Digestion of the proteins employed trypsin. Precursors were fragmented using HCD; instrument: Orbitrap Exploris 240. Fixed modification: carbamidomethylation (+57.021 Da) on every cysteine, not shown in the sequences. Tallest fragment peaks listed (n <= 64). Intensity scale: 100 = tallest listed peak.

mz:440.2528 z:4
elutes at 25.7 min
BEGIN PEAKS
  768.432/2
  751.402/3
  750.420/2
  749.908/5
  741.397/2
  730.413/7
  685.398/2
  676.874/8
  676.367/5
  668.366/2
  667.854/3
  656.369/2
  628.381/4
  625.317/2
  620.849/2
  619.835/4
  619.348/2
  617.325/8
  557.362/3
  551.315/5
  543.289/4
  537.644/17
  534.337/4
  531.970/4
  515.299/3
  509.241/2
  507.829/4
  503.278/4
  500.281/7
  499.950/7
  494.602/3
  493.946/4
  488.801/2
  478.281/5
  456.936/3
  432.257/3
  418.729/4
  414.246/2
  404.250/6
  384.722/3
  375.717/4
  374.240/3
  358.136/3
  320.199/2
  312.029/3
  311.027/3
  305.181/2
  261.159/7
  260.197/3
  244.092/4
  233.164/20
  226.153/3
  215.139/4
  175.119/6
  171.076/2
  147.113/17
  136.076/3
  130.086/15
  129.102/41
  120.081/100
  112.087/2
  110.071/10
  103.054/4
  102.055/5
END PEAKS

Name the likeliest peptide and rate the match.
FLEKREPKLNENIK
Probability: 0.99

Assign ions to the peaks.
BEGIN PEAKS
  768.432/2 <unassigned>
  751.402/3 <unassigned>
  750.420/2 <unassigned>
  749.908/5 <b12++>
  741.397/2 <b12-NH3++>
  730.413/7 <y6>
  685.398/2 <unassigned>
  676.874/8 <unassigned>
  676.367/5 <unassigned>
  668.366/2 <unassigned>
  667.854/3 <unassigned>
  656.369/2 <unassigned>
  628.381/4 <unassigned>
  625.317/2 <unassigned>
  620.849/2 <y10++>
  619.835/4 <unassigned>
  619.348/2 <b10-H2O++>
  617.325/8 <y5>
  557.362/3 <unassigned>
  551.315/5 <unassigned>
  543.289/4 <internal-EKRE>
  537.644/17 <y13+++>
  534.337/4 <unassigned>
  531.970/4 <unassigned>
  515.299/3 <unassigned>
  509.241/2 <unassigned>
  507.829/4 <unassigned>
  503.278/4 <y4>
  500.281/7 <y12+++ iso1>
  499.950/7 <y12+++>
  494.602/3 <unassigned>
  493.946/4 <unassigned>
  488.801/2 <unassigned>
  478.281/5 <y8++>
  456.936/3 <y11+++>
  432.257/3 <unassigned>
  418.729/4 <unassigned>
  414.246/2 <internal-EKR>
  404.250/6 <unassigned>
  384.722/3 <unassigned>
  375.717/4 <unassigned>
  374.240/3 <y3>
  358.136/3 <internal-NEN>
  320.199/2 <unassigned>
  312.029/3 <unassigned>
  311.027/3 <unassigned>
  305.181/2 <unassigned>
  261.159/7 <b2>
  260.197/3 <y2>
  244.092/4 <internal-NE>
  233.164/20 <a2>
  226.153/3 <internal-PK>
  215.139/4 <unassigned>
  175.119/6 <unassigned>
  171.076/2 <unassigned>
  147.113/17 <y1>
  136.076/3 <unassigned>
  130.086/15 <y1-NH3>
  129.102/41 <y1-H2O>
  120.081/100 <immonium F>
  112.087/2 <immonium R-NH3>
  110.071/10 <unassigned>
  103.054/4 <unassigned>
  102.055/5 <immonium E>
END PEAKS

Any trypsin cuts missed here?
It contains 3, located after K4, R5 and K8.

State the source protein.
Ribosome production factor 2 homolog (RPF2, Q9H7B2), residues 18 to 31.